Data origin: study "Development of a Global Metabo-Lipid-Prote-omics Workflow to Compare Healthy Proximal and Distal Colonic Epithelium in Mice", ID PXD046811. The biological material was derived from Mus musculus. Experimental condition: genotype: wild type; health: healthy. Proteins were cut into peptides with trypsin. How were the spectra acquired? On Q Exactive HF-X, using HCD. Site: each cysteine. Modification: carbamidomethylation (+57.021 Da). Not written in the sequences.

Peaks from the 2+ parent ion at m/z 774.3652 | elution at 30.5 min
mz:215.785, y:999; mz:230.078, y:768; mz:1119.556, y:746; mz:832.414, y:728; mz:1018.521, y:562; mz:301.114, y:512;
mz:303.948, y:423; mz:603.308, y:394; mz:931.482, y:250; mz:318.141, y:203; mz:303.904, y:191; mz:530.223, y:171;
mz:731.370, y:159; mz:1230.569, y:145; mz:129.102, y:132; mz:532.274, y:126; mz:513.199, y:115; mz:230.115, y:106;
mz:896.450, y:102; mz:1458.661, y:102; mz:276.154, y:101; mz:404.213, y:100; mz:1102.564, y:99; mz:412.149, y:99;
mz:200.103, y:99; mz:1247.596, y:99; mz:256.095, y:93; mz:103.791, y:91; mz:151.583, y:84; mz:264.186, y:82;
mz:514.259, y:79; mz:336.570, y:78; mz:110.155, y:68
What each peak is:
276.154 y2 +EK
404.213 y3 +Q
532.274 y4 +Q
603.308 y5 +A
731.370 y6 +Q
832.414 y7 +T
931.482 y8 +V
1018.521 y9 +S
1119.556 y10 +T
230.078 b2 +DN
301.114 b3 +A
530.223 b5 +QT
129.102 y1-18
514.259 y4-18
412.149 b4-17
513.199 b5-17
200.103 int AQ
230.115 int QT
Peptide candidates:
* DNAQTSVTQAQQEK [fairly confident]
Molecular formula: C61H102N20O27 | Calculated monoisotopic mass: 1546.7223 Da | Mass error: -4.2 ppm | Cleavages seen: 11 of 13 | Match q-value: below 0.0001 | Species: Mus musculus | Precursor neutral mass: 1546.716 Da | Residues whose order the peaks leave open: D1-N2, E13-K14